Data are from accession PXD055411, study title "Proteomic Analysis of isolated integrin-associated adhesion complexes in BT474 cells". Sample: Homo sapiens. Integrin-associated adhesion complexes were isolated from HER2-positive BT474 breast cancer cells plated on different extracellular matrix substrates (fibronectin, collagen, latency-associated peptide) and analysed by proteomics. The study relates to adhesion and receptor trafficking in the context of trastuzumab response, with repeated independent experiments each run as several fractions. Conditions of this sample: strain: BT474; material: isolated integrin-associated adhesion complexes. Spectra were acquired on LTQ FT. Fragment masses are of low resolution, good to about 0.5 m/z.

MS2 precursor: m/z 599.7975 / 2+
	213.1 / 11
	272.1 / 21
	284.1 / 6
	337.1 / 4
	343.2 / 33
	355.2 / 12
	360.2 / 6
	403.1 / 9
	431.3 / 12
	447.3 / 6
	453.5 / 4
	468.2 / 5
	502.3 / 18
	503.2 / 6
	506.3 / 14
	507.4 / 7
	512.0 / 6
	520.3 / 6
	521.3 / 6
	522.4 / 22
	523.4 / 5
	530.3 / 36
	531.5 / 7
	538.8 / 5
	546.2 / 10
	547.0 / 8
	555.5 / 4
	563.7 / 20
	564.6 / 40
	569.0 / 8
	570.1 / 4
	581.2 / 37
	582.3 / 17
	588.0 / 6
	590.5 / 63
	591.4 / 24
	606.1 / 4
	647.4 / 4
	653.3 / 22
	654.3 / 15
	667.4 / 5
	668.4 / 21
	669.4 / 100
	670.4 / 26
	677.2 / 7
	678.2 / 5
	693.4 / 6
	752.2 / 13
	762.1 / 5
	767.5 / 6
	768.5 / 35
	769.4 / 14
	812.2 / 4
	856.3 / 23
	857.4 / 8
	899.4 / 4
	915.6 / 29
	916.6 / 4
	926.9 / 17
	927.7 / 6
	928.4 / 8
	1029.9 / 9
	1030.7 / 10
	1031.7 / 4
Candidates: {"AP[Oxidation]DFVFYAPR": "65%", "APDFVFYAP[Oxidation]R": "35%"}
Positional isomers that this scan does not fully resolve.
Peak labels, taking the likeliest candidate:
	213.1 / 11 (?)
	272.1 / 21 (y2 or a3)
	284.1 / 6 (?)
	337.1 / 4 (?)
	343.2 / 33 (y3)
	355.2 / 12 (?)
	360.2 / 6 (?)
	403.1 / 9 (?)
	431.3 / 12 (?)
	447.3 / 6 (b4)
	453.5 / 4 (?)
	468.2 / 5 (?)
	502.3 / 18 (?)
	503.2 / 6 (?)
	506.3 / 14 (y4)
	507.4 / 7 (?)
	512.0 / 6 (?)
	520.3 / 6 (?)
	521.3 / 6 (?)
	522.4 / 22 (?)
	523.4 / 5 (?)
	530.3 / 36 (?)
	531.5 / 7 (?)
	538.8 / 5 (?)
	546.2 / 10 (b5)
	547.0 / 8 (?)
	555.5 / 4 (?)
	563.7 / 20 (?)
	564.6 / 40 (y9 2+)
	569.0 / 8 (?)
	570.1 / 4 (?)
	581.2 / 37 (?)
	582.3 / 17 (?)
	588.0 / 6 (?)
	590.5 / 63 (prec-H2O 2+)
	591.4 / 24 (?)
	606.1 / 4 (?)
	647.4 / 4 (?)
	653.3 / 22 (y5)
	654.3 / 15 (?)
	667.4 / 5 (?)
	668.4 / 21 (?)
	669.4 / 100 (?)
	670.4 / 26 (?)
	677.2 / 7 (?)
	678.2 / 5 (?)
	693.4 / 6 (b6)
	752.2 / 13 (?)
	762.1 / 5 (?)
	767.5 / 6 (?)
	768.5 / 35 (?)
	769.4 / 14 (?)
	812.2 / 4 (?)
	856.3 / 23 (b7)
	857.4 / 8 (b7 iso1)
	899.4 / 4 (?)
	915.6 / 29 (?)
	916.6 / 4 (?)
	926.9 / 17 (?)
	927.7 / 6 (?)
	928.4 / 8 (?)
	1029.9 / 9 (?)
	1030.7 / 10 (?)
	1031.7 / 4 (?)